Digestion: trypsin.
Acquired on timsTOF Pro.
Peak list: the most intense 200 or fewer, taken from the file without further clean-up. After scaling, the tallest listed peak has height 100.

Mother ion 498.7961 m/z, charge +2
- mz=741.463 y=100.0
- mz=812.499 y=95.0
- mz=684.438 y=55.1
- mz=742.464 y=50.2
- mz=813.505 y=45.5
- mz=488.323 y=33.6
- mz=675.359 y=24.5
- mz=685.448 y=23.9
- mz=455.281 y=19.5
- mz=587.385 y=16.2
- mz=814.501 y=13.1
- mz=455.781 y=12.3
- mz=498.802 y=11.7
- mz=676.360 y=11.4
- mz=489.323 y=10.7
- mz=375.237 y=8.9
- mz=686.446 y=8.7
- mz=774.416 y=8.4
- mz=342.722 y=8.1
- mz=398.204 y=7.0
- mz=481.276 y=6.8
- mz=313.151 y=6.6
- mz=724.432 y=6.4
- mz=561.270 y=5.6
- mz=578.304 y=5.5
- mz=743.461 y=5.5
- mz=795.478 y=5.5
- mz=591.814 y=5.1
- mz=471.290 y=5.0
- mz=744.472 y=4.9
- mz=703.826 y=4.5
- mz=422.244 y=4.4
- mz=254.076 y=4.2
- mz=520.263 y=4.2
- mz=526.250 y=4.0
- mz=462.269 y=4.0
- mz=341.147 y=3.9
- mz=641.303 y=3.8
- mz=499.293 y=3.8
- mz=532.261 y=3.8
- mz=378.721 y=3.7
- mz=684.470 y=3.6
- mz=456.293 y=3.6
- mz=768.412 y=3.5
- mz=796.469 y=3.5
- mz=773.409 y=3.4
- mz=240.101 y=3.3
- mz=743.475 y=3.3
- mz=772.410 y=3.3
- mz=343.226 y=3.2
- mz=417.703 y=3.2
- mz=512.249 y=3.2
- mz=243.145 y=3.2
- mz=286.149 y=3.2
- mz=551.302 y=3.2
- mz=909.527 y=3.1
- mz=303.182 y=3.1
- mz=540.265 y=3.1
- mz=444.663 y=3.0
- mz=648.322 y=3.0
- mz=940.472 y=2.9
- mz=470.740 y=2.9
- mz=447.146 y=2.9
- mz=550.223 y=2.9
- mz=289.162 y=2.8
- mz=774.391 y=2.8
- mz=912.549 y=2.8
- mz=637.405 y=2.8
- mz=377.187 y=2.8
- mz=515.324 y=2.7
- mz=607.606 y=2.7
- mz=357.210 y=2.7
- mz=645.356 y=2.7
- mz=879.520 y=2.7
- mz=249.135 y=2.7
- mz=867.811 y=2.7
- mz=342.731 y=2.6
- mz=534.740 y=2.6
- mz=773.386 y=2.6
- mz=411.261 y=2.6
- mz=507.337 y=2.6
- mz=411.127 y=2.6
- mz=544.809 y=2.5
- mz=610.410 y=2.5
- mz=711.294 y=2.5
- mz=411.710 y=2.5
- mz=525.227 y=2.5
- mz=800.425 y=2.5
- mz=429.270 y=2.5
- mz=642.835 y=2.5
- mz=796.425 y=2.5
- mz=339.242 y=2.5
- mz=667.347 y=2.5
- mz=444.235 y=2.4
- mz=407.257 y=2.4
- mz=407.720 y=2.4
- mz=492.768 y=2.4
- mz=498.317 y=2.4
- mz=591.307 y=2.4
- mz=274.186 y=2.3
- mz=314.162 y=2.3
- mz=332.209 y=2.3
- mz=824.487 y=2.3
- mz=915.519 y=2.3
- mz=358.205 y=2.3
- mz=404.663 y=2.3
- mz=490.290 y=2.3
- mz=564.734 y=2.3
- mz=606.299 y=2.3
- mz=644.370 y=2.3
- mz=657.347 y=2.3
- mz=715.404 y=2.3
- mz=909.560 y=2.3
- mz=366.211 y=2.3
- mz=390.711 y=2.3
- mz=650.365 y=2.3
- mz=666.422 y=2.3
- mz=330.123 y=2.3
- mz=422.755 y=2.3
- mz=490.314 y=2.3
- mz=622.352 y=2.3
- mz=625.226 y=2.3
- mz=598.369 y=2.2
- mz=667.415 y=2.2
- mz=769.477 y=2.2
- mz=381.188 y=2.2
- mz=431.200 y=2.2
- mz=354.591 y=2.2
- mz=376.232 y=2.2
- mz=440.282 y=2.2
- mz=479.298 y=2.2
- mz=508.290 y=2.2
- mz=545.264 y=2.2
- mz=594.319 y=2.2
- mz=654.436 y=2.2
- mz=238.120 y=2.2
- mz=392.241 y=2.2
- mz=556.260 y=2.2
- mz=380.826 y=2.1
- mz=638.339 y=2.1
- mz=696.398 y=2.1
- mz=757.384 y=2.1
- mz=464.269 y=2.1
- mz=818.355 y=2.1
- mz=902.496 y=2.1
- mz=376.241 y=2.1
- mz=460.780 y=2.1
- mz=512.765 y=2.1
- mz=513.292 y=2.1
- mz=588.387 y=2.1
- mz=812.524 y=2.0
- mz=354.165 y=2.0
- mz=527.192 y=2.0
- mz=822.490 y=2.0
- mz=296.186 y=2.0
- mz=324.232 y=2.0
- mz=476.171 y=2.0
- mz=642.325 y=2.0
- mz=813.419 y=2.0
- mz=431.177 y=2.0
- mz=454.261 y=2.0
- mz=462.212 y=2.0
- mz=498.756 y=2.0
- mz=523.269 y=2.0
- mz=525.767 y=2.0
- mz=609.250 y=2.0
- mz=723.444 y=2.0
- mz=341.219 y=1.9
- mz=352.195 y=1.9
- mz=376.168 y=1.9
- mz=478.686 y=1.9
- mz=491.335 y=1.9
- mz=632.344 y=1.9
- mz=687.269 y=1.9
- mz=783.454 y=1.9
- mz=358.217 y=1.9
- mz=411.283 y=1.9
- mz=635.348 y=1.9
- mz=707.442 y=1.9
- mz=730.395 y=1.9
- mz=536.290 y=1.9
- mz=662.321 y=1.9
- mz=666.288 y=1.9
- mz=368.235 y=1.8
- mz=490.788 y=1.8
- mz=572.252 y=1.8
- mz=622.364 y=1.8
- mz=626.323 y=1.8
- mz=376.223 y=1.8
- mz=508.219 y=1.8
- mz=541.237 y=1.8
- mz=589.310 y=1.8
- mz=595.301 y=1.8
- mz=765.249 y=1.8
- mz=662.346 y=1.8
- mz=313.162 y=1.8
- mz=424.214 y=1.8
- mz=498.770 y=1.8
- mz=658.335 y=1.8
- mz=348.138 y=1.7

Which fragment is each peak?
375.237,y3 +SIR
488.323,y4 +L
587.385,y5 +V
684.438,y6 +P
342.722,y6²⁺
741.463,y7 +G
812.499,y8 +A
909.560,y9 +P
455.281,y9²⁺
313.151,b4
622.352,b7 +PVL
358.205,y3-NH3
471.290,y4-NH3
666.422,y6-H2O
667.415,y6-NH3
723.444,y7-H2O
724.432,y7-NH3
795.478,y8-NH3
238.120,b3-H2O
490.290,precursor-NH3²⁺
422.244,internal-PAGPV
343.226,y6²⁺ 13C
455.781,y9²⁺ 13C
489.323,y4 13C
490.788,precursor-NH3²⁺ 13C
588.387,y5 13C
685.448,y6 13C
686.446,y6 13C2
742.464,y7 13C
743.461,y7 13C2
813.505,y8 13C
814.501,y8 13C2

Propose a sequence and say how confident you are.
{"SPAGPVLSIR": "99%"}

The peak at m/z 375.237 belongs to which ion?
m/z: 375.237 | Ion: y3 | Description: the last 3 residues (SIR), charge 1+

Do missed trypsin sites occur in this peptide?
No missed cleavages.

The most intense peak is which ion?
Assignment for m/z 741.463: y7, i.e. the last 7 residues (GPVLSIR), charge 1+.

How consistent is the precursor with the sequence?
A theoretical m/z of 498.7955 puts the error at +1.3 ppm.